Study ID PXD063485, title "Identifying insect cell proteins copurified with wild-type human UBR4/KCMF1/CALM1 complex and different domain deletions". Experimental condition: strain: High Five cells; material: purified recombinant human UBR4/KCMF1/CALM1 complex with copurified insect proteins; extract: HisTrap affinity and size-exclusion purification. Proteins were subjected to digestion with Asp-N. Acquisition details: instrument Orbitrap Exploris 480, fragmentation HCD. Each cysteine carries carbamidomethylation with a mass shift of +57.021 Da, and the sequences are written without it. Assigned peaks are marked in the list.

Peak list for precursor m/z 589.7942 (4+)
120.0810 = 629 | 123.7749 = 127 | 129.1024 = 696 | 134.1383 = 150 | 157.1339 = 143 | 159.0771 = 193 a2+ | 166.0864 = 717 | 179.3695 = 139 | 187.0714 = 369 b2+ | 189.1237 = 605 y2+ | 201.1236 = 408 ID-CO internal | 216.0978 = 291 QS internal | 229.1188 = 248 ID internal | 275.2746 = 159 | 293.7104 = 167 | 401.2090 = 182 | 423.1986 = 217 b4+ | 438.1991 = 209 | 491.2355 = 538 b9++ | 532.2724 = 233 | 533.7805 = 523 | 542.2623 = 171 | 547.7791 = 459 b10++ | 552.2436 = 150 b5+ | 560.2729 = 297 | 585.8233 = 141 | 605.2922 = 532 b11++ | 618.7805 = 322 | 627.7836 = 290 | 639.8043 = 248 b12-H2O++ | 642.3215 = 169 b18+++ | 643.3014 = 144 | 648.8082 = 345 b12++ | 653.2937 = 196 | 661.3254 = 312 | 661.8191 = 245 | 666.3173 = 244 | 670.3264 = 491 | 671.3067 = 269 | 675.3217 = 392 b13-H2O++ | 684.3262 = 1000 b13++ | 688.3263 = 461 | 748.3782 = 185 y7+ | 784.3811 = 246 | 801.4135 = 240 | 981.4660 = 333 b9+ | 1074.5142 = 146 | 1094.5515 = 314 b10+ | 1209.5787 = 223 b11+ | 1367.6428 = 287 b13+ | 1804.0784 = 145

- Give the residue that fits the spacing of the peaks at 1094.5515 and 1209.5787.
  Subtraction gives 115.0272, which matches the residue mass of aspartate (D) (115.0269).

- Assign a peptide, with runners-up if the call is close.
  DAVHEKTEAIDSAIQSKTNELG
Posterior probability: 0.99

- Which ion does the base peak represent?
  At m/z 684.3262: b13++, corresponding to the first 13 residues (DAVHEKTEAIDSA), charge 2+.

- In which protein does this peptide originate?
  Ankyrin-1-like isoform X1 (LOC113497879, A0A7E5VYS0), residues 2292 to 2313.

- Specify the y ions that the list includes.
  y2 and y7.